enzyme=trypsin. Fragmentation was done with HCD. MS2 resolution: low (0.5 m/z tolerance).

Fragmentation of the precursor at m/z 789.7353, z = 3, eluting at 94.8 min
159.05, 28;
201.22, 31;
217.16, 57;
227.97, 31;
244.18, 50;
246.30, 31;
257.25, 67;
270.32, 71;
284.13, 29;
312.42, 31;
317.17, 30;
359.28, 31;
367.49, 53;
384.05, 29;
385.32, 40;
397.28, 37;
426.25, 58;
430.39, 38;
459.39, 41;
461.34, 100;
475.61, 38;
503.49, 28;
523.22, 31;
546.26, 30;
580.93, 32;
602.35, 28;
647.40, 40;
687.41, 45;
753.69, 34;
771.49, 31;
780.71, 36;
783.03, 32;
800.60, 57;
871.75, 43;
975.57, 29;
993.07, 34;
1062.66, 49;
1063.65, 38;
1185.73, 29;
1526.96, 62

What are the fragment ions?
m/z 159.05: y3++
m/z 246.30: y2+
m/z 270.32: b3+
m/z 317.17: y3+
m/z 430.39: y4+
m/z 546.26: b5+
m/z 602.35: y17-H2O+++
m/z 687.41: y6+
m/z 800.60: y7+
m/z 871.75: y8+
m/z 993.07: y18++
m/z 1185.73: y11+
m/z 1526.96: y14+

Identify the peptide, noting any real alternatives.
VGLLYGTHPEDADQALEQLAAR (99%)